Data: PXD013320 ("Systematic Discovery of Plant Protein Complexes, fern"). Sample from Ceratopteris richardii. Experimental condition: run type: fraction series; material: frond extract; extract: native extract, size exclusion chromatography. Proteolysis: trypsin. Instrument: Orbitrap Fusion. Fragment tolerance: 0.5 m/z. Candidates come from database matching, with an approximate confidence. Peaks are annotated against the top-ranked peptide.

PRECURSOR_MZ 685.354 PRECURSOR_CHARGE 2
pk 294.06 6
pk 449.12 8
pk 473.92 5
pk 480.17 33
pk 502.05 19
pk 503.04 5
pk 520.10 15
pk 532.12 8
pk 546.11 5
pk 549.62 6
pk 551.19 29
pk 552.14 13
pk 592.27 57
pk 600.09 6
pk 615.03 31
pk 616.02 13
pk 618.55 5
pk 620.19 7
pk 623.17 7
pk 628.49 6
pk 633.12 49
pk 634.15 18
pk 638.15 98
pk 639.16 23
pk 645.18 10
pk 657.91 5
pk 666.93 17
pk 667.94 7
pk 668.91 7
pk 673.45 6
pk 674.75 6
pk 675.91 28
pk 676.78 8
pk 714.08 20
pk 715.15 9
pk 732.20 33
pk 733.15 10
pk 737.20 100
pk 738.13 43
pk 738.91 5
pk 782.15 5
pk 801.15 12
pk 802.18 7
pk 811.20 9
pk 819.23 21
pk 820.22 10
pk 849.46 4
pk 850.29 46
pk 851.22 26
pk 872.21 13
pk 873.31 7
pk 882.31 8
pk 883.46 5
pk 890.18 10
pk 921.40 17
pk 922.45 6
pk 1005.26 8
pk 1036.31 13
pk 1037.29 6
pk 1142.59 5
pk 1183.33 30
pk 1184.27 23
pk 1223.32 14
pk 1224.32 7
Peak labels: 294.06 is y2; 480.17 is y4; 551.19 is y5; 638.15 is y6; 737.20 is y7; 850.29 is y8; 921.40 is y9; 1036.31 is y10; 1183.33 is y11; 592.27 is y11++; 449.12 is b4; 520.10 is b5; 633.12 is b6; 732.20 is b7; 819.23 is b8; 890.18 is b9; 1005.26 is b10; 1223.32 is b12; 620.19 is y6-H2O; 502.05 is b5-H2O; 872.21 is b9-H2O; 552.14 is y5 isotope; 634.15 is b6 isotope; 639.16 is y6 isotope; 733.15 is b7 isotope; 738.13 is y7 isotope; 820.22 is b8 isotope; 851.22 is y8 isotope; 922.45 is y9 isotope; 1037.29 is y10 isotope; 1184.27 is y11 isotope; 1224.32 is b12 isotope
Shortlist:
1) SVFDAIVSADAFK: firm
Mods: none
Formula: C63H96N14O20
From protein: Uncharacterized protein (KP509_06G023000, A0A8T2UM29)
Location: 217-229
Taxon: Ceratopteris richardii
Specificity: one end was not made by the enzyme